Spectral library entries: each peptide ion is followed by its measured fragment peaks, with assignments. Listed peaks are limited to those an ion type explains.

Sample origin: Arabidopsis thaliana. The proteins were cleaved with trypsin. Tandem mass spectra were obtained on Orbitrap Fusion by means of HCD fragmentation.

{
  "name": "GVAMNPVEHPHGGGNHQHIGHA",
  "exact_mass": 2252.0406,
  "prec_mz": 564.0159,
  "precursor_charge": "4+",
  "peakList": [[110.071,30,"imm H"],[129.102,100,"a2"],[157.097,50,"b2"],[169.133,18,"int. PV-CO"],[175.090,28,"int. AM-CO"],[197.128,8,"int. PV"],[203.085,17,"int. AM"],[227.114,19,"y2"],[228.134,49,"b3"],[235.119,17,"int. HP"],[246.091,12,"int. MN"],[249.097,13,"int. EH-H2O"],[267.110,9,"int. EH"],[284.136,26,"y3"],[317.128,9,"int. AMN"],[326.173,14,"int. PVE"],[397.222,12,"y4"],[440.212,9,"y13+++"],[463.230,12,"int. PVEH"],[534.279,18,"y5"],[594.285,60,"y17+++"],[594.618,73,"y17+++ isotope"],[611.284,13,"y12++"],[632.297,14,"y18+++"],[651.304,13,"y13-NH3++"],[659.812,44,"y13++"],[728.347,8,"y14++"],[783.859,8,"y15-H2O++"],[784.358,14,"y15-NH3++"],[792.865,12,"y15++"],[793.363,22,"y15++ isotope"],[799.392,10,"y7"],[842.397,11,"y16++"],[882.410,8,"y17-NH3++"],[890.923,25,"y17++"],[891.424,49,"y17++ isotope"],[1084.501,14,"y11"],[1318.625,13,"y13"]]
}
Confidence: 99%

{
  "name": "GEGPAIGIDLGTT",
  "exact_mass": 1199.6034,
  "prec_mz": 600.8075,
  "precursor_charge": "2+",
  "peakList": [[86.096,32,"imm L/I"],[102.054,19,"y1-H2O"],[120.065,100,"y1"],[127.086,19,"int. GP-CO"],[155.081,34,"int. GP"],[159.076,58,"a2"],[169.097,36,"int. PA"],[171.112,15,"int. IG"],[187.071,42,"b2"],[201.123,14,"int. ID-CO"],[203.102,39,"y2-H2O"],[221.113,39,"y2"],[226.118,75,"int. GPA"],[229.117,19,"int. ID"],[244.092,32,"b3"],[260.123,84,"y3-H2O"],[282.181,18,"int. PAI"],[286.139,97,"int. GID"],[339.202,41,"int. GPAI"],[373.208,39,"y4-H2O"],[387.187,23,"int. DLGT"],[394.172,38,"b5-H2O"],[399.224,48,"int. IGID"],[412.182,48,"b5"],[488.235,46,"y5-H2O"],[497.271,61,"a6"],[507.256,61,"b6-H2O"],[525.266,53,"b6"],[564.278,15,"b7-H2O"],[567.309,17,"int. PAIGID"],[582.287,14,"b7"],[658.340,85,"y7-H2O"],[677.360,19,"b8-H2O"],[695.373,12,"b8"],[771.423,27,"y8-H2O"],[792.389,17,"b9-H2O"],[810.399,25,"b9"],[842.459,13,"y9-H2O"]]
}
Confidence: 99%

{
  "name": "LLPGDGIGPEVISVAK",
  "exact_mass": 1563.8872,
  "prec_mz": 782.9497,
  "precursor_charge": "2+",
  "peakList": [[127.086,5,"int. PG-CO"],[129.102,8,"y1-H2O"],[130.086,5,"y1-NH3"],[147.112,12,"y1"],[155.081,10,"int. PG"],[199.180,30,"a2"],[200.138,4,"y2-H2O"],[201.122,6,"y2-NH3"],[218.149,14,"y2"],[227.174,7,"b2"],[270.108,34,"int. PGD"],[317.217,8,"y3"],[326.171,4,"int. PEV"],[327.129,45,"int. PGDG"],[383.194,9,"int. LPGD"],[404.250,23,"y4"],[439.255,4,"int. PEVI"],[440.213,25,"int. PGDGI"],[496.275,7,"b5"],[517.334,10,"y5"],[553.298,4,"b6"],[616.403,6,"y6"],[660.862,15,"y14-H2O++"],[669.866,95,"y14++"],[842.499,30,"y8"],[899.517,100,"y9"],[1069.623,20,"y11"],[1184.642,12,"y12"],[1241.674,19,"y13"],[1338.725,23,"y14"]]
}
Confidence: 99%

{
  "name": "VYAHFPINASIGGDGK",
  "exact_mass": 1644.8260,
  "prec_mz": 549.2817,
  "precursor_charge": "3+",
  "peakList": [[110.071,11,"imm H"],[120.080,11,"imm F"],[129.102,16,"y1-H2O"],[136.075,49,"imm Y"],[147.112,7,"y1"],[173.127,13,"int. SI-CO"],[186.085,10,"int. NA"],[186.124,7,"y2-H2O"],[187.106,9,"y2-NH3"],[201.123,7,"int. SI"],[204.135,39,"y2"],[209.103,12,"int. AH"],[235.144,19,"a2"],[319.161,12,"y3"],[356.172,24,"int. AHF"],[372.170,10,"int. YAH"],[376.186,18,"y4"],[415.194,9,"y5-H2O"],[433.204,100,"y5"],[443.240,10,"a4"],[471.235,14,"b4"],[471.748,9,"b8++"],[472.245,9,"b8++ isotope"],[519.233,13,"int. YAHF"],[546.289,59,"y6"],[590.308,14,"a5"],[618.304,59,"b5"],[633.321,58,"y7"],[704.360,26,"y8"],[715.349,14,"b6"],[818.403,29,"y9"],[828.443,32,"b7"],[942.484,21,"b8"],[1100.570,8,"b10"]]
}
Confidence: 99%